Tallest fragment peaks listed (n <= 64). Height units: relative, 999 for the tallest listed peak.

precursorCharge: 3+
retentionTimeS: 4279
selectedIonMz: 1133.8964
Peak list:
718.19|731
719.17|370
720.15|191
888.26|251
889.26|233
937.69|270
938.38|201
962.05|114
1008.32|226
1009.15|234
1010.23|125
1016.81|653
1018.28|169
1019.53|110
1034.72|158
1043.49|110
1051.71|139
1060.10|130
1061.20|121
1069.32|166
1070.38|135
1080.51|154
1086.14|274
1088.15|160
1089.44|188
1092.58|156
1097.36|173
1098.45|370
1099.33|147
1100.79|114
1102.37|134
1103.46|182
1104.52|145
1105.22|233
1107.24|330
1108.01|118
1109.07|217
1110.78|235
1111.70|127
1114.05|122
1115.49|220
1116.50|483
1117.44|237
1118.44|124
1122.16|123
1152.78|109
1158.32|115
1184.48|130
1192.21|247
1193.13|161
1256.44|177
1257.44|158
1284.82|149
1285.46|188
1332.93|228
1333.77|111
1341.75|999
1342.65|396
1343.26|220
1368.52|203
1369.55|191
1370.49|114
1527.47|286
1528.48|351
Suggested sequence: SSNLGSMRPEVPLPPDASSTLFVEGLPANC(cam)TR, 90%
Elemental formula: C145H235N41O49S2
Precursor error: +2.2 ppm
Explained intensity: 37%
Bonds covered: 7 of 31
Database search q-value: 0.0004
Neutral mass: 3398.667 Da
Residues whose order the peaks leave open: S1-V11, P12-L13, P14-S19, T20-F22, G25-L26, P27-R32
Ion assignments: y6 = 718.19 | y6 isotope = 719.17 | y8 = 888.26 | b19^2+ = 962.05 | y19^2+ = 1016.81 | y10-H2O = 1098.45 | y10-H2O isotope = 1099.33 | y10 = 1116.50 | y10 isotope = 1117.44 | b11 = 1158.32 | b23^2+ = 1192.21 | b24^2+ = 1256.44 | b26^2+ = 1341.75 | b13 = 1368.52 | b13 isotope = 1369.55

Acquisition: Digestion protease: trypsin. Dissociation method: CID. Fragments were measured at unit resolution, so match them within 0.5 m/z.